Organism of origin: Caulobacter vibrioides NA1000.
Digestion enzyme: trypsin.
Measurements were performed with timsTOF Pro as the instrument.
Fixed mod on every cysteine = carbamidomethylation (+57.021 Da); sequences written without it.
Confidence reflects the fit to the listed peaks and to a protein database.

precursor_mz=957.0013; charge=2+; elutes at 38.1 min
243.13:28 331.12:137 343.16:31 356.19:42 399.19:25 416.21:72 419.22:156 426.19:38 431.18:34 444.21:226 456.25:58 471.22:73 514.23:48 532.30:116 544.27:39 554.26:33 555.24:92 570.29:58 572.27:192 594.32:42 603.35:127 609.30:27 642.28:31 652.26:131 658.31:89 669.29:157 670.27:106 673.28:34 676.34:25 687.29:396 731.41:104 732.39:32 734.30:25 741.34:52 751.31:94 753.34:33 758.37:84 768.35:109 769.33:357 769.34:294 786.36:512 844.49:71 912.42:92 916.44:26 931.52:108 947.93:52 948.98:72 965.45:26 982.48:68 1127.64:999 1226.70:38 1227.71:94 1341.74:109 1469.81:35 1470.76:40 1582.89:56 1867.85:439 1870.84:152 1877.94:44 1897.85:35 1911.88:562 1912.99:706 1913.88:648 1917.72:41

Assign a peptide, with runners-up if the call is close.
SENLQDVPVSIQALGSQK
Match confidence: 0.99

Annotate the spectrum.
- 419.22: y4
- 532.30: y5 +L
- 603.35: y6 +A
- 731.41: y7 +Q
- 844.49: y8 +I
- 931.52: y9 +S
- 1127.64: y11 +PV
- 1226.70: y12 +V
- 1341.74: y13 +D
- 1469.81: y14 +Q
- 1582.89: y15 +L
- 331.12: b3 +SEN
- 444.21: b4 +L
- 572.27: b5 +Q
- 687.29: b6 +D
- 786.36: b7 +V
- 982.48: b9 +PV
- 426.19: b4-H2O
- 554.26: b5-H2O
- 555.24: b5-NH3
- 669.29: b6-H2O
- 670.27: b6-NH3
- 768.35: b7-H2O
- 769.33: b7-NH3
- 965.45: b9-NH3
- 416.21: a4
- 544.27: a5
- 758.37: a7
- 1912.99: precursor
- 343.16: QDV internal
- 356.19: NLQ internal
- 456.25: LQDV internal

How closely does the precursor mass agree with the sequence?
Error in ppm: -1.1 (calculated m/z 957.0024).

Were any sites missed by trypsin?
No missed sites.

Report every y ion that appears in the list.
y4, y5, y6, y7, y8, y9, y11, y12, y13, y14 and y15.